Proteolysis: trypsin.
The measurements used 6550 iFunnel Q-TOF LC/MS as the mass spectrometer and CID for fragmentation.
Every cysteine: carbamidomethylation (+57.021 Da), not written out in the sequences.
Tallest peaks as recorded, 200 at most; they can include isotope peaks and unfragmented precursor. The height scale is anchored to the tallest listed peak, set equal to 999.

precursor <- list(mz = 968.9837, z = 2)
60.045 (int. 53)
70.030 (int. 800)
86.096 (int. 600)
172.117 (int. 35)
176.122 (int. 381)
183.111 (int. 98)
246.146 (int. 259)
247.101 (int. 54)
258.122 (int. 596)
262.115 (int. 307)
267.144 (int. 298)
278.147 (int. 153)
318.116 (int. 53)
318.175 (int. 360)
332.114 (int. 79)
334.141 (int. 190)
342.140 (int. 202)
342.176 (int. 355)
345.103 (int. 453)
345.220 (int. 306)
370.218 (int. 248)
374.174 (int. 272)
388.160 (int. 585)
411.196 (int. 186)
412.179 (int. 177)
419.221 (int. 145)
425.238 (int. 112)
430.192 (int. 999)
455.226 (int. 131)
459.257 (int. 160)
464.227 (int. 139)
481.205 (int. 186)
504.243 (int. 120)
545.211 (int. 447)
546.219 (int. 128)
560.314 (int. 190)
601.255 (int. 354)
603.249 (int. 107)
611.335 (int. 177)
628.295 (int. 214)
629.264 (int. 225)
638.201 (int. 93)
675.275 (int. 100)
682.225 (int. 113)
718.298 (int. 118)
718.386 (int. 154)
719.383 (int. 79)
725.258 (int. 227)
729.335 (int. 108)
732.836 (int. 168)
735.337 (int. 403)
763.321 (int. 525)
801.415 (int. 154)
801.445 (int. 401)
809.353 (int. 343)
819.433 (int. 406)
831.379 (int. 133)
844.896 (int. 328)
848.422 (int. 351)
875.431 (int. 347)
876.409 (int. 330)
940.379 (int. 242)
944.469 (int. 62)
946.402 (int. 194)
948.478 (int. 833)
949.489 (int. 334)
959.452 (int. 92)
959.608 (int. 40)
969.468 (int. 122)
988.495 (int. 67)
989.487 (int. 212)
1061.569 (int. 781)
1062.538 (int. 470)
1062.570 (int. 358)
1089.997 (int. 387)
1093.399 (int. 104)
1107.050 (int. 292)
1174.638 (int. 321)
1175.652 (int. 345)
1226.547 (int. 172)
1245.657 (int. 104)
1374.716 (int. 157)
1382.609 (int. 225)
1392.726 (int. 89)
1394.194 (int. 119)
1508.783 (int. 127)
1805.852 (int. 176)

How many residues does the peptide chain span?
19 residues.

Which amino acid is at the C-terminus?
The residue is arginine (R).

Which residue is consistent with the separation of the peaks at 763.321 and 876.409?
Gap of 113.088 observed, consistent with residue mass 113.084 for leucine or isoleucine (L/I).

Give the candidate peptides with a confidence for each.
{"SGN[Deamidated]GLDFALIETASTNGIR": 0.90}

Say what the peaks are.
345.220 -> y3; 459.257 -> y4; 560.314 -> y5; 718.386 -> y7; 819.433 -> y8; 948.478 -> y9; 1061.569 -> y10; 1174.638 -> y11; 1245.657 -> y12; 1392.726 -> y13; 430.192 -> b5; 545.211 -> b6; 763.321 -> b8; 876.409 -> b9; 989.487 -> b10; 801.415 -> y8-H2O; 1374.716 -> y13-H2O; 412.179 -> b5-H2O; 675.275 -> b7-NH3; 60.045 -> a1; 334.141 -> internal-DFA; 86.096 -> imm. L/I; 546.219 -> b6+i; 949.489 -> y9+i; 1062.570 -> y10+i; 1175.652 -> y11+i

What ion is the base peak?
Ion: b5. m/z: 430.192. Corresponds to the first 5 residues (SGNGL), charge 1+.

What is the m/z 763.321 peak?
Peak m/z 763.321 -> b8: the first 8 residues (SGNGLDFA), charge 1+.

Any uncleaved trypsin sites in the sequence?
None were missed.